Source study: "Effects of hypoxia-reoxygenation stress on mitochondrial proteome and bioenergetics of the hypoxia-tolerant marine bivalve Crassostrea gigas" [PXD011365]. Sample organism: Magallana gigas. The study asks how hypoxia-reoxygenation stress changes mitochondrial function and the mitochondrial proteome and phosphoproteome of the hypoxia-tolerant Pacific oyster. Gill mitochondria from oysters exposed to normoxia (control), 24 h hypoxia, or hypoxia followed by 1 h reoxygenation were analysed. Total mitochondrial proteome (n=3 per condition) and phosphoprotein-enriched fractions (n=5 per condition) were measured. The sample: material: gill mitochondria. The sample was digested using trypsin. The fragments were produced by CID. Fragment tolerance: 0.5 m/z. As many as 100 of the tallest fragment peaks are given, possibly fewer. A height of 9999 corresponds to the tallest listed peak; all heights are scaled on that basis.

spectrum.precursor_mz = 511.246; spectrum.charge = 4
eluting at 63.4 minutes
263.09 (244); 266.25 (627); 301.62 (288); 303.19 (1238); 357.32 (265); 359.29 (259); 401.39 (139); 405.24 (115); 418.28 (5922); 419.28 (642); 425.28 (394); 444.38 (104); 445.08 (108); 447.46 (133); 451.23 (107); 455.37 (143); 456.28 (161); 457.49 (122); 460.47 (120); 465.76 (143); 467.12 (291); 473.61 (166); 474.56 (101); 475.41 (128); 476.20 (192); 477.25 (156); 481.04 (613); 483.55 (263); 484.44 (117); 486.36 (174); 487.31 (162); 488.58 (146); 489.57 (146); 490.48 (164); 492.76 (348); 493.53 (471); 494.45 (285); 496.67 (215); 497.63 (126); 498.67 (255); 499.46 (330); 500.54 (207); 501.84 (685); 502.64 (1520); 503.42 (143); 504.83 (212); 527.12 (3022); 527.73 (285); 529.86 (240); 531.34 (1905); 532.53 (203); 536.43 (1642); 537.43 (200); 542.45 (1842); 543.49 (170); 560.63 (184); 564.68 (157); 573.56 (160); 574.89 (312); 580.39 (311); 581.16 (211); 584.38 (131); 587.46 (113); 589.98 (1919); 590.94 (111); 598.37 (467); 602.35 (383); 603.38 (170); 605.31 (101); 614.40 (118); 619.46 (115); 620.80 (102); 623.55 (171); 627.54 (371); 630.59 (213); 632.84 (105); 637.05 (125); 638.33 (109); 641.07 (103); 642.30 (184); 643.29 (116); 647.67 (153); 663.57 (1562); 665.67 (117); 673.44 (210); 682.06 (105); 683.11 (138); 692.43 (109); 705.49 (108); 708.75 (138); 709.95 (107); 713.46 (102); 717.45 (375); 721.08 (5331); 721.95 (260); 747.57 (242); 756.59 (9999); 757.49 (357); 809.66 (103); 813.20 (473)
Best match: KYSTAFHDDLFDALDQR [99%]
PTMs: none
Formula: C91H132N24O30
Protein's organism: Magallana gigas
Order taken from the database: K1-L10, Q16-R17
Labelled peaks: 756.59: b13^2, 418.28: y3, 721.08: b12^2, 589.98: b10^2, 531.34: y4, 542.45: b14^3, 663.57: b11^2, 303.19: y2, 419.28: y3 isotope, 602.35: y5, 717.45: y6, 532.53: y4 isotope, 603.38: y5 isotope